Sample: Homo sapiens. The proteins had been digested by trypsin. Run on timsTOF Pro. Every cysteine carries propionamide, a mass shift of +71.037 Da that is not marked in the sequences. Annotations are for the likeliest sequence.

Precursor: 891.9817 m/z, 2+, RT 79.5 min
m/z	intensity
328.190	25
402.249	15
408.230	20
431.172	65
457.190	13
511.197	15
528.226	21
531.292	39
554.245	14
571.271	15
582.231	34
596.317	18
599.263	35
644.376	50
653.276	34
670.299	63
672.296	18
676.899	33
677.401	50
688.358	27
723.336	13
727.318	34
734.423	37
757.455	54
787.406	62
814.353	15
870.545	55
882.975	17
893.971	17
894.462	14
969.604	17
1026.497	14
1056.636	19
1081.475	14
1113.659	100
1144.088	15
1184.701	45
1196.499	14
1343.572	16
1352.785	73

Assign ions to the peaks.
1113.659	y10
1352.785	y13
431.172	b4
670.299	b7
870.545	y7
757.455	y6
677.401	y13^2 iso1
644.376	y5
1184.701	y11
531.292	y4
599.263	b6
582.231	b6-17
727.318	b8
653.276	b7-17
676.899	y13^2
528.226	b5
1056.636	y9
882.975	precursor-18^2
969.604	y8
571.271	a6
814.353	b9
402.249	y3
511.197	b5-17
1026.497	b11
457.190	CANP internal

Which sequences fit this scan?
ACANPAAGSVILLENLR
Assignment confidence: near certain, 99%

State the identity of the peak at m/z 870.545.
m/z 870.545 is y7: the last 7 residues (ILLENLR), charge 1+.

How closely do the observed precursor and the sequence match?
We calculate m/z 891.9802, so the error is +1.7 ppm.

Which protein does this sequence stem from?
Phosphoglycerate kinase 1 (PGK1, P00558), residues 107 to 123.